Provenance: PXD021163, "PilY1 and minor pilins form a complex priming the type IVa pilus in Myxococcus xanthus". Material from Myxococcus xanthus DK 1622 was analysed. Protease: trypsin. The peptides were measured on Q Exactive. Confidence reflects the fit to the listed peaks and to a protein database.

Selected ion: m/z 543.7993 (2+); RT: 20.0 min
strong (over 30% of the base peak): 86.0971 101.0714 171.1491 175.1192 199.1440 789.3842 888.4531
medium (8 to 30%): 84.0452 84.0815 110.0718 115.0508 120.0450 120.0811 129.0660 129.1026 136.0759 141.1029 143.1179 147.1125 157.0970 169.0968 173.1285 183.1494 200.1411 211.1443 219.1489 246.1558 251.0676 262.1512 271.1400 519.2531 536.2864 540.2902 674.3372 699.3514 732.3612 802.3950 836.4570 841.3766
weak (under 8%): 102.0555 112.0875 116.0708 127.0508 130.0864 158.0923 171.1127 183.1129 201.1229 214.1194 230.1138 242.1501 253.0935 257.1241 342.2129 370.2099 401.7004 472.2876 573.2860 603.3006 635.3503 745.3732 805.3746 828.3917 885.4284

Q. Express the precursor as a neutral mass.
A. In daltons, 1085.584, from (m/z − 1.00728) × 2.

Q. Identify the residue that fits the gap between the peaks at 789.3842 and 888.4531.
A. The residue mass of valine (V) is 99.0684, which matches the gap of 99.0689.

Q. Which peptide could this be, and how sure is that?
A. VVVGGGVGAESR
Assignment confidence: 99%

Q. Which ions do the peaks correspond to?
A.
imm. E-H2O	84.05
imm. E	102.06
imm. R-NH3	112.09
y1-NH3	158.09
a2	171.15
y1	175.12
b2	199.14
int(VGG)	214.12
y2	262.15
int(VGGG)	271.14
y5	519.25
y8	732.36
y9	789.38
y10	888.45
Further peaks fit a co-eluting peptide: GDLGAAGSHFR, 2+, precursor 544.27. Ions: y5 603.30, y6 674.34, y7 745.37, y8 802.40